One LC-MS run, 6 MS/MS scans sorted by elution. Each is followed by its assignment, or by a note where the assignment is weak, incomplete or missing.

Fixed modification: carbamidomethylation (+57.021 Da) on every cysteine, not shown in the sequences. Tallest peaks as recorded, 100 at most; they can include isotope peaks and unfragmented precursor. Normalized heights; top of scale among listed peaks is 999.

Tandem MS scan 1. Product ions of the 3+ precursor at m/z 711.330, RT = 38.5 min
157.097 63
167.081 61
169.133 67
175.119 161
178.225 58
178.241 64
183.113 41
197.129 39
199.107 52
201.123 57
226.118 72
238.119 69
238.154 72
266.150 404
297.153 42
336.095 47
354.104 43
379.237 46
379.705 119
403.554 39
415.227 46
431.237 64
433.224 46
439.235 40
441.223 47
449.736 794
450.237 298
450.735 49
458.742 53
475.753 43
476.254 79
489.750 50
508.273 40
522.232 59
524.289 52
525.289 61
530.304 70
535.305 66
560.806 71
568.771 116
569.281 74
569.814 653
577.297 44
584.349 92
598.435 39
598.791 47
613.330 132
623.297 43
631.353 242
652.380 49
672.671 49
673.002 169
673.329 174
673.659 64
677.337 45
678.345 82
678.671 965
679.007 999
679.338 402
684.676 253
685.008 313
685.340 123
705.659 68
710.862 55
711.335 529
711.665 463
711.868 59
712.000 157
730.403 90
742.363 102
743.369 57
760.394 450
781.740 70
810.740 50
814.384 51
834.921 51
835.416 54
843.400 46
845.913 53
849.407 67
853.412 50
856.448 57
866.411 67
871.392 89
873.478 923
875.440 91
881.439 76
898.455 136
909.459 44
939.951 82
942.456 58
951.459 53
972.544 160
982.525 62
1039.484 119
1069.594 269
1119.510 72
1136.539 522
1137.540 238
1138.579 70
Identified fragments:
- 175.12: y1+
- 266.15: PPA internal
- 336.10: AS(ph)P internal
- 379.71: b6++
- 415.23: b7++
- 439.24: b4+
- 449.74: b8-H3PO4++
- 450.24: b8-H3PO4++ isotope
- 450.74: b8-H3PO4++ 2nd isotope
- 524.29: y4+
- 568.77: y10++
- 678.67: precursor-H3PO4+++
- 679.01: precursor-H3PO4+++ isotope
- 679.34: precursor-H3PO4+++ 2nd isotope
- 705.66: precursor-NH3+++
- 742.36: y6+
- 743.37: y6+ isotope
- 871.39: y7+
- 898.46: b8-H3PO4+
- 1039.48: y9+
- 1119.51: y10-NH3+
- 1136.54: y10+
- 1137.54: y10+ isotope
Putative IDs:
1) RGPQYRAS(ph)PPAESMSVYR (99%)

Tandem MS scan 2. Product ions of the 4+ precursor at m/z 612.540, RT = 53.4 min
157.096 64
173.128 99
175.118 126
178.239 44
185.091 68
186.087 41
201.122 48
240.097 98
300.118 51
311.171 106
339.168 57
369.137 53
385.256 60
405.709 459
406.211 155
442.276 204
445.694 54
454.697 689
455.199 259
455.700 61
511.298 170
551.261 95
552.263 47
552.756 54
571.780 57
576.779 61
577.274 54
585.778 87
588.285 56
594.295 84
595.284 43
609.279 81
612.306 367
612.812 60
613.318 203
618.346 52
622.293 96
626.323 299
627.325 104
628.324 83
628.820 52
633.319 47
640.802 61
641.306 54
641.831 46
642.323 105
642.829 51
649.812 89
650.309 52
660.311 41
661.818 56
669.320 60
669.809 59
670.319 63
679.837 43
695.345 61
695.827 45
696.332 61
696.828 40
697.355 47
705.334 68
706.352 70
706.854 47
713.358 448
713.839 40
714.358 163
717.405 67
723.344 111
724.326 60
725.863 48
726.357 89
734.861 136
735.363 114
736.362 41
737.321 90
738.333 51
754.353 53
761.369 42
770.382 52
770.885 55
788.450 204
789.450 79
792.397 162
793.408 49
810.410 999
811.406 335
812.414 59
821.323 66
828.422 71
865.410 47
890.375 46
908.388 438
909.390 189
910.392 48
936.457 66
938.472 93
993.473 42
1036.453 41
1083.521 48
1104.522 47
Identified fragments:
- 157.10: PS-CO internal
- 173.13: SI-CO internal
- 175.12: y1+
- 185.09: PS internal
- 186.09: QG internal
- 201.12: SI internal
- 300.12: PSD internal
- 385.26: y3+
- 405.71: y8-H3PO4++
- 406.21: y8-H3PO4++ isotope
- 442.28: y4+
- 445.69: y8-H2O++
- 454.70: y8++
- 455.20: y8++ isotope
- 455.70: y8++ 2nd isotope
- 511.30: y5-H3PO4+
- 551.26: b5+
- 552.26: b5+ isotope
- 576.78: b11-H2O++
- 577.27: b11-NH3++
- 585.78: b11++
- 594.30: a6+
- 609.28: y5+
- 622.29: b6+
- 626.32: y6-H3PO4+
- 627.33: y6-H3PO4+ isotope
- 628.32: y6-H3PO4+ 2nd isotope
- 633.32: b12-H2O++
- 642.32: b12++
- 642.83: b12++ isotope
- 697.36: b13-H2O++
- 706.35: b13++
- 706.85: b13++ isotope
- 713.36: y7-H3PO4+
- 714.36: y7-H3PO4+ isotope
- 725.86: b14-H2O++
- 726.36: b14-NH3++
- 734.86: b14++
- 735.36: b14++ isotope
- 737.32: b7+
- 761.37: b15-H2O++
- 770.38: b15++
- 770.89: b15++ isotope
- 810.41: y8-H3PO4+
- 811.41: y8-H3PO4+ isotope
- 812.41: y8-H3PO4+ 2nd isotope
- 865.41: b8+
- 890.38: y8-H2O+
- 908.39: y8+
- 909.39: y8+ isotope
- 910.39: y8+ 2nd isotope
- 936.46: b9+
- 938.47: y10-H3PO4+
- 1036.45: y10+
- 1083.52: b10+
Putative IDs:
1) LGDQHADKAFSIQGAPSDS(ph)GPLR (99%)

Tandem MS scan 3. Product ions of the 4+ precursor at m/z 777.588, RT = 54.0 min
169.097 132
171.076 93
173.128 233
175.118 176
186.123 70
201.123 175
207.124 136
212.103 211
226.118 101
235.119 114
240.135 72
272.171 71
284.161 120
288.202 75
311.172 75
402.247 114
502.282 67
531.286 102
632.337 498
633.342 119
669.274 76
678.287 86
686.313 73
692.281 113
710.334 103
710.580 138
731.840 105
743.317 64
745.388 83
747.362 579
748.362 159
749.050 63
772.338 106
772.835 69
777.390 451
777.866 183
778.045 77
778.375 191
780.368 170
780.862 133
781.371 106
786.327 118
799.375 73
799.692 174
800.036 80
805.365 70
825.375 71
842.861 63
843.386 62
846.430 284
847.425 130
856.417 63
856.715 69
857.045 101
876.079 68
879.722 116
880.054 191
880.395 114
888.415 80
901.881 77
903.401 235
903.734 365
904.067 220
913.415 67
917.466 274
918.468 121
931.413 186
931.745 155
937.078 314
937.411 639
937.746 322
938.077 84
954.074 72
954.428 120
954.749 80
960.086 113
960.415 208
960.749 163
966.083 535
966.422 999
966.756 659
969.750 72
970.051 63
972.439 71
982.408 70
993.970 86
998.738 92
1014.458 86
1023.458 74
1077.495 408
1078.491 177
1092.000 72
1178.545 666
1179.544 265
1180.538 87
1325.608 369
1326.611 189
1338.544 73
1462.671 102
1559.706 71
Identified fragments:
- 173.13: a2+
- 175.12: y1+
- 201.12: b2+
- 207.12: PH-CO internal
- 235.12: PH internal
- 284.16: b3-H2O+
- 288.20: y2+
- 402.25: y3+
- 531.29: y4+
- 632.34: y5+
- 633.34: y5+ isotope
- 731.84: y12++
- 747.36: y6+
- 748.36: y6+ isotope
- 780.37: y13++
- 842.86: b15-H3PO4++
- 846.43: y7+
- 856.72: y21+++
- 857.05: y21+++ isotope
- 917.47: y8+
- 918.47: y8+ isotope
- 969.75: y24+++
- 998.74: y25+++
- 1014.46: y16-H2O++
- 1023.46: y16++
- 1077.50: y9+
- 1078.49: y9+ isotope
- 1178.55: y10+
- 1179.54: y10+ isotope
- 1180.54: y10+ 2nd isotope
- 1325.61: y11+
- 1326.61: y11+ isotope
- 1462.67: y12+
- 1559.71: y13+
Putative IDs:
1) ISTAS(ph)GDGRHYCYPHFTCAVDTENIR (45%)
2) IST(ph)ASGDGRHYCYPHFTCAVDTENIR (35%)
3) IS(ph)TASGDGRHYCYPHFTCAVDTENIR (10%)
4) ISTASGDGRHYCY(ph)PHFTCAVDTENIR (5%)
The fragments leave the site open.

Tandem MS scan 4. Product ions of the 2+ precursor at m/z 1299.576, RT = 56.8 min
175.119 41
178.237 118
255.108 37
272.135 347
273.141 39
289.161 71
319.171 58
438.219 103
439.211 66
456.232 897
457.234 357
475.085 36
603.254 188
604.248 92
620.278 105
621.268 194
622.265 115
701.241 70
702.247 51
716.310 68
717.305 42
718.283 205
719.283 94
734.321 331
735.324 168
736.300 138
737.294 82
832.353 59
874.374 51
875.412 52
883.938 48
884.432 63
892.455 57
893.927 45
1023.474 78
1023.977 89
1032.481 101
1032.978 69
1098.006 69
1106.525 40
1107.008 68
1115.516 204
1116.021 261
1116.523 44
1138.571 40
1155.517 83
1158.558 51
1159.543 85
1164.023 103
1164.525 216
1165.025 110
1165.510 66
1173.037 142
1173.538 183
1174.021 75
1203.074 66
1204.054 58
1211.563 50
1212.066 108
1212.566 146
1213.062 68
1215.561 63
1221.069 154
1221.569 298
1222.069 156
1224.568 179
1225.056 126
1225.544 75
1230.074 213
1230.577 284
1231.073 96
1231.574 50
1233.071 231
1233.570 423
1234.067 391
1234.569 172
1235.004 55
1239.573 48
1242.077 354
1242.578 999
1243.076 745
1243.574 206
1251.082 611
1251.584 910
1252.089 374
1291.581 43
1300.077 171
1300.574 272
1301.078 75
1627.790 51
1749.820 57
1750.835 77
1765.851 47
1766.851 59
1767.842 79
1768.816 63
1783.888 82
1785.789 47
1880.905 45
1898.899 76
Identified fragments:
- 175.12: y1+
- 255.11: b2-NH3+
- 272.14: b2+
- 273.14: b2+ isotope
- 319.17: y3+
- 438.22: y4-H2O+
- 439.21: y4-NH3+
- 456.23: y4+
- 457.23: y4+ isotope
- 603.25: b5-H3PO4+
- 701.24: b5+
- 702.25: b5+ isotope
- 716.31: y6-H2O+
- 717.31: y6-NH3+
- 718.28: b6-H3PO4+
- 719.28: b6-H3PO4+ isotope
- 734.32: y6+
- 735.32: y6+ isotope
- 874.37: b7-H3PO4+
- 875.41: b15++
- 883.94: b16-H3PO4++
- 884.43: b16-H3PO4++ isotope
- 1155.52: y20-NH3++
- 1158.56: y10+
- 1164.02: y20++
- 1164.53: y20++ isotope
- 1165.03: y20++ 2nd isotope
- 1749.82: b15+
- 1750.84: b15+ isotope
- 1765.85: y16-NH3+
- 1766.85: b16-H3PO4+
- 1767.84: b16-H3PO4+ isotope
- 1880.91: y17-NH3+
Putative IDs:
1) RDS(ph)FDDRGPSLNPVLDYDHGSR (75%)
2) RDSFDDRGPS(ph)LNPVLDYDHGSR (15%)
The fragments leave the site open.

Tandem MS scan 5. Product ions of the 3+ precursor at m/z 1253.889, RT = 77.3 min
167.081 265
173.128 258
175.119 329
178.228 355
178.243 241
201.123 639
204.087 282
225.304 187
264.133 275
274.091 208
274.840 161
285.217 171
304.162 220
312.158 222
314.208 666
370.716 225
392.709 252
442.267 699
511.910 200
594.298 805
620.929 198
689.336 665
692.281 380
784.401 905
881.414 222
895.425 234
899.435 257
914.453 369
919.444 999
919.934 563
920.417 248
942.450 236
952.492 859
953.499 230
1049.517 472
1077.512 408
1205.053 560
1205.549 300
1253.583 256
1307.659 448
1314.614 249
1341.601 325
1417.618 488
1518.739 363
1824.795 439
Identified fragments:
- 175.12: y1+
- 304.16: y2+
- 392.71: y6++
- 689.34: b6+
- 784.40: y6+
- 881.41: y7-NH3+
- 914.45: b8+
- 919.44: y16++
- 1049.52: a9+
- 1077.51: b9+
- 1824.80: b15-H3PO4+
Putative IDs:
1) RPYTGNPQYTYNNWS(ph)PPVQSNETSNGYFLER (35%)
2) RPYTGNPQYT(ph)YNNWSPPVQSNETSNGYFLER (25%)
3) RPYTGNPQYTY(ph)NNWSPPVQSNETSNGYFLER (20%)
The fragments leave the site open.

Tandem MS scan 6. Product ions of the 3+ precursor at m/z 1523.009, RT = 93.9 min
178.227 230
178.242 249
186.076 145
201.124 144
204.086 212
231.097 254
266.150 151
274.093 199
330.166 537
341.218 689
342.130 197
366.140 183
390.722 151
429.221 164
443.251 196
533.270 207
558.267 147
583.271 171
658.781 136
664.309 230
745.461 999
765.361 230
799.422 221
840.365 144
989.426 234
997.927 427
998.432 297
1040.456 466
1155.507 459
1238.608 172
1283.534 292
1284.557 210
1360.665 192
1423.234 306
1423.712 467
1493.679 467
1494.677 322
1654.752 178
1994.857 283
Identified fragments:
- 330.17: EVT internal
- 342.13: PED internal
- 443.25: EVTI internal
- 533.27: y4+
- 664.31: y5+
- 765.36: y6+
- 989.43: y17-NH3++
- 997.93: y17++
- 998.43: y17++ isotope
- 1040.46: y9+
- 1155.51: y10+
- 1283.53: y11+
- 1493.68: y13+
- 1494.68: y13+ isotope
- 1994.86: y17+
Putative IDs:
1) EIAS(ph)PSS(ph)PVKVEVTITDQALESMPEDCPIQDSSTTMQTER (25%)
2) EIAS(ph)PS(ph)SPVKVEVTITDQALESMPEDCPIQDSSTTMQTER (5%)
3) EIAS(ph)PSSPVKVEVTITDQALES(ph)MPEDCPIQDSSTTMQTER (5%)
4) EIAS(ph)PSSPVKVEVT(ph)ITDQALESMPEDCPIQDSSTTMQTER (5%)
The fragments leave the site open.

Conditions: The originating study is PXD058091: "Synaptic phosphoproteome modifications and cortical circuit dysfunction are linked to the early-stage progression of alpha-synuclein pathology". Species sampled: Mus musculus. Sample details: strain: C57; material: sensorimotor cortex homogenate; treatment: alpha-synuclein preformed fibrils; time: 3 months post-injection; extract: phosphopeptide enrichment (PolyMAC). The protease here was trypsin. Recorded with HCD fragmentation (instrument: Orbitrap Fusion Lumos).